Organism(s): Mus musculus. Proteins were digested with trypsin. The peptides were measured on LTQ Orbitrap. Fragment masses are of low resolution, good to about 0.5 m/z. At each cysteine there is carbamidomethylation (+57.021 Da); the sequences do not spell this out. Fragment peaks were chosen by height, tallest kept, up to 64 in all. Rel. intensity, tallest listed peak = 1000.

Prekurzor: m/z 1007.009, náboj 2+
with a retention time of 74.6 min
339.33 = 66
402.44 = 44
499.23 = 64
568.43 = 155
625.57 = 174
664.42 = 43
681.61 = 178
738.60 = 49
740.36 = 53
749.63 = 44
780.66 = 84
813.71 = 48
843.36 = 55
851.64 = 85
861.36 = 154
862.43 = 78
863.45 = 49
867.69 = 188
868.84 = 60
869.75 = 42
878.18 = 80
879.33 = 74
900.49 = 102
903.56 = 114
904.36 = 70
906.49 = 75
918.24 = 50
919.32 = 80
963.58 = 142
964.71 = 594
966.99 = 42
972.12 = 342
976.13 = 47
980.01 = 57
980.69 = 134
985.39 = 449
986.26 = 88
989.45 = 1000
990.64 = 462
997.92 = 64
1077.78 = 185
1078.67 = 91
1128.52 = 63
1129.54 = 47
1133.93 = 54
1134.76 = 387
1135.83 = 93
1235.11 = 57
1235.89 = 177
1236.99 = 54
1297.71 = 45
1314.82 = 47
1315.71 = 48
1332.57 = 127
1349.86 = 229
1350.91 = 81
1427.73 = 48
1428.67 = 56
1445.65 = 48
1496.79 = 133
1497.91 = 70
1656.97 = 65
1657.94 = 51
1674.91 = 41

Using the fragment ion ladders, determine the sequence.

Precursor m/z = 1007.009, charge = 2+, neutral mass = 2012.003 Da.

y ions, from the C-terminus, starting at water plus a proton (19.018):
y? 339.33: +320.31 = tentatively C(+57.02) + C(+57.02)
y? 568.43: +229.10 = a gap that could be D + N, or K/Q + T
y? 681.61: +113.18 = L/I
y? 780.66: +99.05 = V
y? 867.69: +87.03 = S
y? 980.69: +113.00 = L/I
y? 1077.78: +97.09 = P
y? 1134.76: +56.98 = G
y? 1235.89: +101.13 = T
y? 1349.86: +113.97 = N
y? 1496.79: +146.93 = F
The whole peptide (MH+) lies 516.22 above the last y ion, matching residues left unassigned

We read the b series from the N-terminus, starting from a proton (1.007):
b? 1332.57: +1331.56 = residues left unassigned
b? 1445.65: +113.08 = L/I
b? 1674.91: +229.26 = a gap that could be D + N, or K/Q + T
Delta mass, final b ion to full peptide (MH+ minus water): 320.09 = tentatively C(+57.02) + C(+57.02)

From these steps alone: [516.22]FNTGPLSVL[229.26][320.31]. I and L are not distinguished.

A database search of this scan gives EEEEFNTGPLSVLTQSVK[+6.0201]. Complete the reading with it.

EEEE accounts for the 516.22 gap (calc. 516.170).
TQ accounts for the 229.26 gap (calc. 229.106).
SVK[+6.0201] accounts for the 320.31 gap (calc. 320.216).
The peptide's calculated mass is 2012.005 Da.

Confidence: confident
Fragment annotation:
- 339.33: y3
- 499.23: b4-H2O
- 568.43: y5
- 681.61: y6
- 780.66: y7
- 813.71: y15++
- 861.36: b7-H2O
- 867.69: y8
- 868.84: y8 13C
- 878.18: y16++
- 918.24: b8-H2O
- 919.32: b8-NH3
- 963.58: y9-NH3
- 980.69: y9
- 1077.78: y10
- 1078.67: y10 13C
- 1128.52: b10-H2O
- 1134.76: y11
- 1135.83: y11 13C
- 1235.89: y12
- 1236.99: y12 13C
- 1314.82: b12-H2O
- 1315.71: b12-NH3
- 1332.57: b12
- 1349.86: y13
- 1350.91: y13 13C
- 1427.73: b13-H2O
- 1428.67: b13-NH3
- 1445.65: b13
- 1496.79: y14
- 1497.91: y14 13C
- 1656.97: b15-H2O
- 1674.91: b15